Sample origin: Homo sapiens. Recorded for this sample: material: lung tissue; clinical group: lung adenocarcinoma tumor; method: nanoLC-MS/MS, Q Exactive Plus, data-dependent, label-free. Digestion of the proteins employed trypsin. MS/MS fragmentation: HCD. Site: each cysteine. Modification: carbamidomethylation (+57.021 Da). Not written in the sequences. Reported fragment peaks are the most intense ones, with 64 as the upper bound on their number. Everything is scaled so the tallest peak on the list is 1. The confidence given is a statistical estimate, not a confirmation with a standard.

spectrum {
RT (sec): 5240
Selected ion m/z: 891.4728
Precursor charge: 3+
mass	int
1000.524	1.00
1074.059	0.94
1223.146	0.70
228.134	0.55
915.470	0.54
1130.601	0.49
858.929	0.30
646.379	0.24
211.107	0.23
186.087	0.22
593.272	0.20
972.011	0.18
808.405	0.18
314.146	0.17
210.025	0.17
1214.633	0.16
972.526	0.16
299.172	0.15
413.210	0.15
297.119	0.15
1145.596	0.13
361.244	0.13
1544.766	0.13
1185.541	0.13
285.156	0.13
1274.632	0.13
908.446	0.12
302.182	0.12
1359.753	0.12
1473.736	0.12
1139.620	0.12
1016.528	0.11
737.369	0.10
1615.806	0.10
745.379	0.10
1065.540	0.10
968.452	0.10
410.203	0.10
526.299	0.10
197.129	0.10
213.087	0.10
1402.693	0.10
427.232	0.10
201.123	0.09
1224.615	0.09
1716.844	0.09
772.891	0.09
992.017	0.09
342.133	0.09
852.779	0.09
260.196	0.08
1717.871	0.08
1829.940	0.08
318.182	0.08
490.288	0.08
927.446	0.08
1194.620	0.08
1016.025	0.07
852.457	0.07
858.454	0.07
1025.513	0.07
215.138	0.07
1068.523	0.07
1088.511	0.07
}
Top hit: VQGQLFGILTAAAQEGGRNDGVETIK - 99%
Theoretical neutral mass: 2671.3929 Da
Marked peaks:
mz,ion
186.087,int QG
197.129,int LT-H2O
211.107,b2-NH3
215.138,int LT
228.134,b2
260.196,y2
285.156,b3
299.172,int GQL
314.146,int QGQ
318.182,int LFG
361.244,y3
413.210,b4
427.232,int QGQL
490.288,y4
526.299,b5
646.379,y6
737.369,y14²⁺
772.891,y15²⁺
808.405,y16²⁺
858.454,y25³⁺
858.929,y17²⁺
915.470,y18²⁺
972.011,y19²⁺
992.017,y20-NH3²⁺
1000.524,y20²⁺
1065.540,y21-NH3²⁺
1074.059,y21²⁺
1130.601,y22²⁺
1145.596,y11
1194.620,y23²⁺
1214.633,y24-NH3²⁺
1223.146,y24²⁺
1274.632,y12
1402.693,y13
1473.736,y14
1544.766,y15
1615.806,y16
1716.844,y17
1829.940,y18